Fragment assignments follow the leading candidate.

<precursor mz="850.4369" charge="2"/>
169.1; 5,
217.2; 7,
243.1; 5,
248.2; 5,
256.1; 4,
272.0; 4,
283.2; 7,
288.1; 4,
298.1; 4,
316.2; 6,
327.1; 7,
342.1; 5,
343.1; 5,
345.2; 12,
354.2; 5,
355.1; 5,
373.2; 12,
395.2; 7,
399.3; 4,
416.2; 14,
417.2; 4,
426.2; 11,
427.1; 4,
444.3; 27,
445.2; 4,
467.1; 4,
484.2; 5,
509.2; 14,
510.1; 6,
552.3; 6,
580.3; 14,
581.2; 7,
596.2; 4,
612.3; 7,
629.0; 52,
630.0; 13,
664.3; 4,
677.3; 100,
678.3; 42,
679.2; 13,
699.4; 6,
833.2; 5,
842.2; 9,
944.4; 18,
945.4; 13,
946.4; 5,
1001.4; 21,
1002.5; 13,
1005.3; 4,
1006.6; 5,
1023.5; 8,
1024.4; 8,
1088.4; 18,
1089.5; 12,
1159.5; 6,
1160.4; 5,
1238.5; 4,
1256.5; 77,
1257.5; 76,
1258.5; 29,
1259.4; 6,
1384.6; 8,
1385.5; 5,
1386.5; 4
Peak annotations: 248.2 y2 | 395.2 y3 | 580.3 y5 | 677.3 y6 | 944.4 y9 | 1001.4 y10 | 1088.4 y11 | 1256.5 y13 | 629.0 y13²⁺ | 664.3 y14²⁺ | 1384.6 y15 | 217.2 b2 | 316.2 b3 | 373.2 b4 | 444.3 b5 | 612.3 b7 | 699.4 b8 | 1023.5 b12 | 1238.5 y13-H2O | 298.1 b3-H2O | 426.2 b5-H2O | 288.1 a3 | 345.2 a4 | 416.2 a5 | 842.2 precursor-NH3²⁺ | 427.1 b5-H2O+i | 445.2 b5+i | 581.2 y5+i | 678.3 y6+i | 945.4 y9+i | 1002.5 y10+i | 1089.5 y11+i | 1257.5 y13+i | 1385.5 y15+i
Proposed peptide: TDVGAPASGPGIPGQFTK
ID confidence: 99%
Could also be: none close
Molecular formula: C75H118N20O25 | Mass error: +0.9 ppm | Explained intensity: 76% | Cleavages seen: 11 of 17 | Measured neutral mass: 1698.859 Da

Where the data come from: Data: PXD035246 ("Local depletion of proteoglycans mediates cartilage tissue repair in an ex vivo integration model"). Sample source (organism): Sus scrofa domesticus. Conditions of this sample: material: articular cartilage explant; medium: SILAC DMEM with 10% dialyzed FBS, heavy arginine and lysine. The peptides result from digestion with trypsin. Note that the data were acquired on Orbitrap Fusion Lumos with HCD fragmentation. Low-resolution MS/MS; allow 0.5 m/z on fragment masses.